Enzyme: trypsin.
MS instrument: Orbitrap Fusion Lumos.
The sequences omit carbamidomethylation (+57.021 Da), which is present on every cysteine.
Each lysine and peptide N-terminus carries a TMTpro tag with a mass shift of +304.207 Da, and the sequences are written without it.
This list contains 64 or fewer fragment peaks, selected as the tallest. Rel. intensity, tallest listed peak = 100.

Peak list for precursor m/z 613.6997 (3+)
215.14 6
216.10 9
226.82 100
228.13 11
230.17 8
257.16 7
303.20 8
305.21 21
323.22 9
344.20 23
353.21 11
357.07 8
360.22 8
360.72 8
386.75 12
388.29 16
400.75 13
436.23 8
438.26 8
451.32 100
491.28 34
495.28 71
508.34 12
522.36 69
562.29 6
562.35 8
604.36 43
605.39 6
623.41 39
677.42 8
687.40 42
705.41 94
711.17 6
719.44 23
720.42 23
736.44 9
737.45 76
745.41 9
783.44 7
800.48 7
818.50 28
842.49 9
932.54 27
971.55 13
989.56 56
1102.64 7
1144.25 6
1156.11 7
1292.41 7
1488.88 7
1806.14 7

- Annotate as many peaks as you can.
  451.32 -> y1 | 522.36 -> y2 | 623.41 -> y3 | 737.45 -> y4 | 491.28 -> b2 | 604.36 -> b3 | 705.41 -> b4 | 818.50 -> b5 | 932.54 -> b6 | 989.56 -> b7 | 1102.64 -> b8 | 303.20 -> y3-H2O²⁺ | 719.44 -> y4-H2O | 720.42 -> y4-NH3 | 360.22 -> y4-H2O²⁺ | 360.72 -> y4-NH3²⁺ | 687.40 -> b4-H2O | 800.48 -> b5-H2O | 971.55 -> b7-H2O | 677.42 -> a4 | 215.14 -> internal-LT | 216.10 -> internal-NT | 228.13 -> internal-LN | 305.21 -> cleaved tag

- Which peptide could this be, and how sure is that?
  GELTLNGINTAK (very strong)

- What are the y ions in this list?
  y1, y2, y3 and y4.

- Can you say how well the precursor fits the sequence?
  Theoretical m/z = 613.6992, thus error = +0.8 ppm.